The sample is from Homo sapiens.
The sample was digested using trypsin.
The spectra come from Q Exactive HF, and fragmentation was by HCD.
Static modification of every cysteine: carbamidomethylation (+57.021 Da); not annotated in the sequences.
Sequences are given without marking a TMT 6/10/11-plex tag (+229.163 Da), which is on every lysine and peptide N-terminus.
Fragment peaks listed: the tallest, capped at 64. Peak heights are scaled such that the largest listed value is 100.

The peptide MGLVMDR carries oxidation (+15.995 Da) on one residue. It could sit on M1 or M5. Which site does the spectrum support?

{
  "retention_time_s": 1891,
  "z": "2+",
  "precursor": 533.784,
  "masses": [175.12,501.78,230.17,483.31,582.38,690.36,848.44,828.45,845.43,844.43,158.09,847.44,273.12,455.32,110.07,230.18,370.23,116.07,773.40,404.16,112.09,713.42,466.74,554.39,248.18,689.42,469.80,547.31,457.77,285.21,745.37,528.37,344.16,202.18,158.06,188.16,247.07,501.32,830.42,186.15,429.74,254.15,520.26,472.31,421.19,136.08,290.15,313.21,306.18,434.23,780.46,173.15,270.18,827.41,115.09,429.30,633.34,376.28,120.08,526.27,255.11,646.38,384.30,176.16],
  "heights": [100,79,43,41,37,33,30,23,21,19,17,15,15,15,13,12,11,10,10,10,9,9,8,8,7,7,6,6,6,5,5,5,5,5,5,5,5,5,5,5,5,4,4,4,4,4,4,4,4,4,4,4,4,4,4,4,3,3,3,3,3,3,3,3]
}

Site assignment: M1 (M(ox)GLVMDR). The ion evidence from y(4) at 520.26, b(3) at 547.31 and y(6) at 690.36 matches a modified M1 and not a modification on M5.

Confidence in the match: almost certain
Peak annotations: 112.09 (imm R-NH3), 158.09 (y(1)-NH3), 175.12 (y(1)), 230.17 (cleaved tag), 270.18 (internal GLV), 273.12 (y(2)-NH3), 290.15 (y(2)), 370.23 (b(2)-CH4SO), 404.16 (y(3)-NH3), 421.19 (y(3)), 434.23 (b(2)), 483.31 (b(3)-CH4SO), 501.78 (precursor-CH4SO++), 520.26 (y(4)), 547.31 (b(3)), 582.38 (b(4)-CH4SO), 633.34 (y(5)), 646.38 (b(4)), 690.36 (y(6)), 713.42 (b(5)-CH4SO), 828.45 (b(6)-CH4SO)